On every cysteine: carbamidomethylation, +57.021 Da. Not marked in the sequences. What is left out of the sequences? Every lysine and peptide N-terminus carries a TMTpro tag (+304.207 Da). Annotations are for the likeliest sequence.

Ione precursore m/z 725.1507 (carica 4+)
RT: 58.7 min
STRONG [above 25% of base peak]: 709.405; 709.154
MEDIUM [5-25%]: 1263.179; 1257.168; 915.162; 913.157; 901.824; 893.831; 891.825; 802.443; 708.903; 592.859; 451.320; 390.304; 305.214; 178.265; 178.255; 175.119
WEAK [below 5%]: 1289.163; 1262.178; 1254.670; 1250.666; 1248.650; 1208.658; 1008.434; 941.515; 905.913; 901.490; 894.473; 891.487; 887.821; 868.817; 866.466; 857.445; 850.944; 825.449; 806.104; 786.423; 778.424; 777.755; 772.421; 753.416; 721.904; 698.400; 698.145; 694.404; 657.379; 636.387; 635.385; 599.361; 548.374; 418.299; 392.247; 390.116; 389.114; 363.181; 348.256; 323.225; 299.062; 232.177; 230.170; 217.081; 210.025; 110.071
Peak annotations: 175.12 is y(1) | 802.44 is y(7) | 592.86 is y(10) 2+ | 657.38 is y(11) 2+ | 721.90 is y(12) 2+ | 786.42 is y(13) 2+ | 850.94 is y(14) 2+ | 778.42 is y(17) 3+ | 418.30 is b(1) | 599.36 is b(5) 2+ | 857.45 is b(9) 2+ | 941.52 is y(8)-NH3 | 390.30 is a(1) | 709.15 is parent-CH4SO 4+ | 305.21 is tag ion | 709.41 is parent-CH4SO 4+ iso1
Proposed peptides:
- IM[+15.9949]AEKEEEELLRPVTTTQR [90%]
Modifications: oxidation on M2 | Formula: C112[13C]14H215N29[15N]4O41S | Theoretical neutral mass: 2896.5825 Da | Mass error: -3.0 ppm | Bond coverage: 9 of 18 | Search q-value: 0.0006 | From protein: Titin (Ttn, A2ASS6) | Protein's organism: Mus musculus | Precursor neutral mass: 2896.574 Da | Residues whose order the peaks leave open: A3-K5, L10-R12, P13-Q18

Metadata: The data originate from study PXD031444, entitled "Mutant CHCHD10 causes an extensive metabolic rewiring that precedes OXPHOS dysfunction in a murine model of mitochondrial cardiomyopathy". The sample analysed here came from Mus musculus. Conditions of this sample: material: heart. Protease: trypsin. The fragmentation method was HCD, and the measurements were made on Orbitrap Fusion Lumos.